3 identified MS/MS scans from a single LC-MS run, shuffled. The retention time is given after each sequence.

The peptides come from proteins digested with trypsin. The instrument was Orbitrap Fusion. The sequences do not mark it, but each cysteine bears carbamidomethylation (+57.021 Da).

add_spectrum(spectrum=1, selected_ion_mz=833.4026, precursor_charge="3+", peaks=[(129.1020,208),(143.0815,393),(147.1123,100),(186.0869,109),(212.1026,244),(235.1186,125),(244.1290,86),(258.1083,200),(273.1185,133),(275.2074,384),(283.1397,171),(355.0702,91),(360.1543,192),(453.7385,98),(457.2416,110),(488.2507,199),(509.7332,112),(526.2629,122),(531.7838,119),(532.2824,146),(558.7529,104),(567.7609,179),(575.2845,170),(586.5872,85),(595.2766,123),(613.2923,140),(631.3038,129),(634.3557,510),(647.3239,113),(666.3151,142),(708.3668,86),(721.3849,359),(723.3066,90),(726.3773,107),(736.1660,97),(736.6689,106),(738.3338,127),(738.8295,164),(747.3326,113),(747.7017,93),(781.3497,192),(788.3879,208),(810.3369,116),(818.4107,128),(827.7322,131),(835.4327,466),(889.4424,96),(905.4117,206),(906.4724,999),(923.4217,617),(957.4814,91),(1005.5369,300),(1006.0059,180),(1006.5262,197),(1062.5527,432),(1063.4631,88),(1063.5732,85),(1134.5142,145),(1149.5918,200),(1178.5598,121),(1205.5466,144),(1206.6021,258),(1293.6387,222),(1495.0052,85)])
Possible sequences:
1) AADGSSPHSLPNASGSGVANSPFDKK	firm, 99%
What each peak is: 906.4724 -> y8, 923.4217 -> b10, 634.3557 -> y5, 835.4327 -> y7, 1062.5527 -> y10, 143.0815 -> b2, 275.2074 -> y2, 721.3849 -> y6, 1005.5369 -> y9, 1206.6021 -> y12, 212.1026 -> internal PN, 1293.6387 -> y13, 129.1020 -> y1-H2O, 788.3879 -> y16++, 905.4117 -> b10-H2O, 258.1083 -> b3, 1149.5918 -> y11, 488.2507 -> internal PFDK, 360.1543 -> internal PFD, 567.7609 -> b12++, 283.1397 -> internal PNA, 738.8295 -> b17-NH3++, 532.2824 -> y10++ iso1, 1134.5142 -> b12, 1205.5466 -> b13, 273.1185 -> internal NAS, 827.7322 -> p-NH3+++, 818.4107 -> y7-NH3, 738.3338 -> b17-H2O++, 235.1186 -> internal PH, 1178.5598 -> y24++, 531.7838 -> y10++, 810.3369 -> b9, 747.3326 -> b17++, 647.3239 -> y13++, 186.0869 -> internal NA, 558.7529 -> b12-H2O++, 147.1123 -> y1, 453.7385 -> y8++, 889.4424 -> y8-NH3, 747.7017 -> y23+++, 723.3066 -> b8, 244.1290 -> internal DK
RT (min): 28.8

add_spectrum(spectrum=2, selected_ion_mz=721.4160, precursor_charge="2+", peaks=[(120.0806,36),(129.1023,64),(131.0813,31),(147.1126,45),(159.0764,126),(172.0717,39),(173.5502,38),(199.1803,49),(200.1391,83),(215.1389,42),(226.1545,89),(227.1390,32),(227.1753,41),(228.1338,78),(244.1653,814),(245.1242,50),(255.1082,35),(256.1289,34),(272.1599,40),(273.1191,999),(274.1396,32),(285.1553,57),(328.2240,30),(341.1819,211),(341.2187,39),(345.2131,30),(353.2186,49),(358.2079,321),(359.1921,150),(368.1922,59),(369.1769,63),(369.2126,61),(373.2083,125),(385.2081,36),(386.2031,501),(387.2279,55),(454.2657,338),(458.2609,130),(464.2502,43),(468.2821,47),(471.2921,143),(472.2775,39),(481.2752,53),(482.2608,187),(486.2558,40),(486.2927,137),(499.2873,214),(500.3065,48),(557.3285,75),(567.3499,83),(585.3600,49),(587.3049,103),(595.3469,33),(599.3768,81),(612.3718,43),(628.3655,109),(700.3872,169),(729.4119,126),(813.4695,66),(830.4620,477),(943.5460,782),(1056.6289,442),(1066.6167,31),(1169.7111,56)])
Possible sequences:
1) TGNLIITTAVVDPK	firm, 99%
What each peak is: 273.1191 -> b3, 244.1653 -> y2, 943.5460 -> y9, 386.2031 -> b4, 830.4620 -> y8, 1056.6289 -> y10, 358.2079 -> a4, 499.2873 -> b5, 341.1819 -> y3-H2O, 482.2608 -> b5-NH3, 359.1921 -> y3, 471.2921 -> a5, 458.2609 -> y4, 729.4119 -> y7, 159.0764 -> b2, 373.2083 -> internal TTAV, 628.3655 -> y6, 226.1545 -> y2-H2O, 200.1391 -> internal NL-CO, 228.1338 -> internal NL, 557.3285 -> y5, 129.1023 -> y1-H2O, 369.1769 -> b4-NH3, 368.1922 -> b4-H2O, 285.1553 -> internal GNL, 1169.7111 -> y11, 481.2752 -> b5-H2O, 245.1242 -> a3, 199.1803 -> internal LI-CO, 585.3600 -> y11++, 147.1126 -> y1, 612.3718 -> b6, 215.1389 -> internal IT, 227.1753 -> internal LI, 272.1599 -> internal TAV, 172.0717 -> internal GN, 472.2775 -> y9++, 341.2187 -> internal NLI, 385.2081 -> internal AVVD, 255.1082 -> b3-H2O, 256.1289 -> internal TTA-H2O, 595.3469 -> b6-NH3, 274.1396 -> internal TTA, 227.1390 -> y2-NH3, 131.0813 -> a2, 1066.6167 -> b11-NH3, 328.2240 -> internal IIT
RT (min): 37.2

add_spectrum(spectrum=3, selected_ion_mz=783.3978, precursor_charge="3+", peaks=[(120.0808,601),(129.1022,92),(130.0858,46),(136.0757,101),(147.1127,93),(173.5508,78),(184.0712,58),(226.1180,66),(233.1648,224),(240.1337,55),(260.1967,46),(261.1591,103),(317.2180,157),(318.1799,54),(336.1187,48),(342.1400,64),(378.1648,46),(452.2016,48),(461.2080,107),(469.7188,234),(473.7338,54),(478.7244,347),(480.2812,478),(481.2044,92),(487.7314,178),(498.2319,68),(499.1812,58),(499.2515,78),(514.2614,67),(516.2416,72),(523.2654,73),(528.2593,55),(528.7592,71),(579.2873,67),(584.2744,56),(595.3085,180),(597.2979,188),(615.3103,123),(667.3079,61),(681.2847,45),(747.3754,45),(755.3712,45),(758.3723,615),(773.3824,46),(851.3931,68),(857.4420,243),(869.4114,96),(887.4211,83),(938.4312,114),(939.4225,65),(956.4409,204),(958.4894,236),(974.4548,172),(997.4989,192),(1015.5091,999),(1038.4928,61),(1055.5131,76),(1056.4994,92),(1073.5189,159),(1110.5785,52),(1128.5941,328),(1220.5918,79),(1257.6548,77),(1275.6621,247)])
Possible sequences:
1) EGSNKVGTNSVFLGTVYDYGIK	firm, 99%
What each peak is: 1015.5091 -> y9, 758.3723 -> y6, 120.0808 -> immonium F, 480.2812 -> y4, 478.7244 -> b10-H2O++, 1128.5941 -> y10, 1275.6621 -> y11, 857.4420 -> y7, 958.4894 -> y8, 233.1648 -> internal FL-CO, 956.4409 -> b10-H2O, 997.4989 -> y9-H2O, 597.2979 -> b6-H2O, 595.3085 -> y5, 487.7314 -> b10++, 974.4548 -> b10, 1073.5189 -> b11, 317.2180 -> y3, 615.3103 -> b6, 261.1591 -> internal FL, 136.0757 -> immonium Y, 869.4114 -> b9-H2O, 147.1127 -> y1, 129.1022 -> y1-H2O, 1056.4994 -> b11-NH3, 887.4211 -> b9, 1220.5918 -> b12, 499.2515 -> y9-H2O++, 1257.6548 -> y11-H2O, 1055.5131 -> b11-H2O, 516.2416 -> b5, 528.7592 -> b11-H2O++ iso1, 498.2319 -> b5-H2O, 499.1812 -> internal YDYG, 528.2593 -> b11-H2O++, 318.1799 -> internal FLG, 1110.5785 -> y10-H2O, 336.1187 -> internal DYG, 378.1648 -> internal VYD, 773.3824 -> b8, 260.1967 -> y2, 130.0858 -> y1-NH3, 755.3712 -> b8-H2O
RT (min): 38.7